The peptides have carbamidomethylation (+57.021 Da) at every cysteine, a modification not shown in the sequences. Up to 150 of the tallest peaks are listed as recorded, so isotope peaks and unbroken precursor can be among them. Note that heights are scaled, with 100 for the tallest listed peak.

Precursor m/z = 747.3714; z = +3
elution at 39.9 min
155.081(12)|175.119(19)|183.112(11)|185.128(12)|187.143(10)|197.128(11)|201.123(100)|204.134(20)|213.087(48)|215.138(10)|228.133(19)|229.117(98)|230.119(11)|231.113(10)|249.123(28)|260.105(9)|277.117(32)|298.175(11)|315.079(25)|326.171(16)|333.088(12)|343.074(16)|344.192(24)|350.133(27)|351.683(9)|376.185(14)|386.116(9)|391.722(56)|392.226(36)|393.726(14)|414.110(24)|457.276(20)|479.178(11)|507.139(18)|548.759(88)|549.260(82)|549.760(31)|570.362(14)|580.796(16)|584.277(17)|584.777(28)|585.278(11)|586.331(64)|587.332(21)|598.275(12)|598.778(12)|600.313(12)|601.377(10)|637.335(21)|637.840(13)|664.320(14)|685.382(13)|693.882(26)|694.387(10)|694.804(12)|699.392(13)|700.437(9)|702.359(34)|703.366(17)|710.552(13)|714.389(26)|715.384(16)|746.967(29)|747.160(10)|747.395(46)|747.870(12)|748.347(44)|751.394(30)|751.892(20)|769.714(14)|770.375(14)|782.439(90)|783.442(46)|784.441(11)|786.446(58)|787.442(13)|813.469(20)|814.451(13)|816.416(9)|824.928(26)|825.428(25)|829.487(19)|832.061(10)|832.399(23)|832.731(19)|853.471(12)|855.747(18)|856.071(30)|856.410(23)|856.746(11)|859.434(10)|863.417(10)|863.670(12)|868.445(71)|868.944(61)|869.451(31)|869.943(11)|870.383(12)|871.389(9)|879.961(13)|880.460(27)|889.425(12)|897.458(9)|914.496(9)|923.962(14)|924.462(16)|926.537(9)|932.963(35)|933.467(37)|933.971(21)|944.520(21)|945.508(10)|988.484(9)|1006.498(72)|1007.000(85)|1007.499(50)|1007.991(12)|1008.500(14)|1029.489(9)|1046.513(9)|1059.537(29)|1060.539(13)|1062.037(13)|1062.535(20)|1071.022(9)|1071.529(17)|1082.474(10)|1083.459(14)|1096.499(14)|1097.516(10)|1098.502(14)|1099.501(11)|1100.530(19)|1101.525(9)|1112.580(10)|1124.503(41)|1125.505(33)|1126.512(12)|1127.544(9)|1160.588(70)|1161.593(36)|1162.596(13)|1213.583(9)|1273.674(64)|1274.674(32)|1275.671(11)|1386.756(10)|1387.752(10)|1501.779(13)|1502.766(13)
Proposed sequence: VEFESFDILTDDEVRQGLK
Posterior probability: 0.99
Modifications: none | Elemental formula: C99H154N24O35 | Explained intensity: 39% | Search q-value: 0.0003 | Measured neutral mass: 2239.092 Da
Peaks accounted for: a2 at 201.12; b2 at 229.12; b2 iso1 at 230.12; int SFD at 350.13; b3 at 376.19; int ESFD at 479.18; y10^2+ at 580.80; y5 at 601.38; y11^2+ at 637.34; y11^2+ iso1 at 637.84; y12^2+ at 693.88; y12^2+ iso1 at 694.39; y13^2+ at 751.39; y13^2+ iso1 at 751.89; y14-17^2+ at 816.42; y14^2+ at 824.93; y14^2+ iso1 at 825.43; y7 at 829.49; y15-18^2+ at 859.43; y15^2+ at 868.45; y15^2+ iso1 at 868.94; y15^2+ iso2 at 869.45; y16-18^2+ at 923.96; y16-18^2+ iso1 at 924.46; y16^2+ at 932.96; y16^2+ iso1 at 933.47; y16^2+ iso2 at 933.97; y8 at 944.52; y17^2+ at 1006.50; y17^2+ iso1 at 1007.00; y17^2+ iso2 at 1007.50; y9 at 1059.54; y9 iso1 at 1060.54; y18^2+ at 1071.02; y18^2+ iso1 at 1071.53; y10 at 1160.59; y10 iso1 at 1161.59; y10 iso2 at 1162.60; y11 at 1273.67; y11 iso1 at 1274.67; y11 iso2 at 1275.67; y12 at 1386.76; y12 iso1 at 1387.75; y13 at 1501.78

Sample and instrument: Derived from Nicotiana benthamiana. Recorded for this sample: material: leaf; treatment: vehicle (DMSO). The sample was digested using trypsin. Spectra from Q Exactive, fragmentation method HCD.